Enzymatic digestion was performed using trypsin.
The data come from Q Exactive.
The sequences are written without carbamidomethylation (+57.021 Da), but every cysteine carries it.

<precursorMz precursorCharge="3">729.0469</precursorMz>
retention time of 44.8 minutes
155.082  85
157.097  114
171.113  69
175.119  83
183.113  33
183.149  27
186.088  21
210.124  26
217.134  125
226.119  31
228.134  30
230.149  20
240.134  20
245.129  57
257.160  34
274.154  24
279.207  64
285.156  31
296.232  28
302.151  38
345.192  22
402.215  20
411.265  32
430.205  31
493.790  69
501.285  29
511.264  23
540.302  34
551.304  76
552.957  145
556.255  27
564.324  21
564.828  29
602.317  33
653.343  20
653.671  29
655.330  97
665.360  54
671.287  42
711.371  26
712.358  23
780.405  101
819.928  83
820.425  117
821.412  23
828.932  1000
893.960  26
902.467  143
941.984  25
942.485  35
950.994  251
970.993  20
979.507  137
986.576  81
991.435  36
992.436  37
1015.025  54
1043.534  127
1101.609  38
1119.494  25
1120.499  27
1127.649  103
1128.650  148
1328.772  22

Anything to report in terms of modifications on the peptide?
None to report.

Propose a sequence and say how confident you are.
VGAGPFPTELDDKVGEELRR [confident]

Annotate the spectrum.
- y(1), 175.119
- y(8), 986.576
- y(8) 2+, 493.790
- y(9), 1101.609
- y(9) 2+, 551.304
- y(11) 2+, 665.360
- y(13) 2+, 780.405
- y(14) 2+, 828.932
- y(15) 2+, 902.467
- y(16) 2+, 950.994
- y(17) 2+, 979.507
- y(17) 3+, 653.343
- y(18) 2+, 1015.025
- y(19) 2+, 1043.534
- b(2), 157.097
- b(3), 228.134
- b(4), 285.156
- y(14)-H2O 2+, 819.928
- y(14)-NH3 2+, 820.425
- y(15)-NH3 2+, 893.960
- y(16)-H2O 2+, 941.984
- y(16)-NH3 2+, 942.485
- y(17)-NH3 2+, 970.993
- b(3)-H2O, 210.124
- b(6)-H2O, 511.264
- b(13)-H2O 2+, 655.330
- a(4), 257.160
- internal-GP, 155.082
- internal-GAG, 186.088
- internal-PF-CO, 217.134
- internal-AGP, 226.119
- internal-PF, 245.129
- internal-GPF, 302.151
- internal-PTELDD, 671.287